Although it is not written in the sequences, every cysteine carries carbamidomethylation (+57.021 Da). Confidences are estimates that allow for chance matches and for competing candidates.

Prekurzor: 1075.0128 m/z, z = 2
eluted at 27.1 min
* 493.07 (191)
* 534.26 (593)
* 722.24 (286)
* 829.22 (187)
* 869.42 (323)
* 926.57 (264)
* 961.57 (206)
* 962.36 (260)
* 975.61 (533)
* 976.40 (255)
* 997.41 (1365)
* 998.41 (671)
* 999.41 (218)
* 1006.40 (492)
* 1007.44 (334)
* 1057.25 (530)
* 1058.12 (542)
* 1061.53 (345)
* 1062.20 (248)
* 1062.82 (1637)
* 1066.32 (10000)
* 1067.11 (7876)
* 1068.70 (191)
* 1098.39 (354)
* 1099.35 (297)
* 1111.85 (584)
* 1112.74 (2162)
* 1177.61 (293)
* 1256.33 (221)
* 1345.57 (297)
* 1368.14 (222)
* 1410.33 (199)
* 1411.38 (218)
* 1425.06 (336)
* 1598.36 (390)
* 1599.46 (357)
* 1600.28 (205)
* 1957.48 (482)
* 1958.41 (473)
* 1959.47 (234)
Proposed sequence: QAPNVVYELEHFGMPFDR
P(correct): 0.90
Modified residues: none; Molecular formula: C98H141N25O28S; Monoisotopic mass: 2148.0099 Da; Explained intensity: 42%; Cleavages seen: 5 of 17; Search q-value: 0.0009; Measured neutral mass: 2148.011 Da
Fragment matches: b5-17 = 493.07, y4 = 534.26, y6 = 722.24, y7 = 869.42, y16^2 = 975.61, b9-17 = 997.41, b9-17+i = 998.41, y8 = 1006.40, y8+i = 1007.44, p-18^2 = 1066.32

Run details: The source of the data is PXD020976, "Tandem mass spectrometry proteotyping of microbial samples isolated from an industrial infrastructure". Microbial isolates from water of two industrial radionuclide storage pools were cultured and identified by tandem mass spectrometry proteotyping (phylopeptidomics). Each isolate proteome was analysed to determine its taxonomy, with no experimental comparison between conditions. Protease for the digest: trypsin. The mass spectrometer was LTQ Orbitrap. Fragment m/z values are accurate only to about 0.5.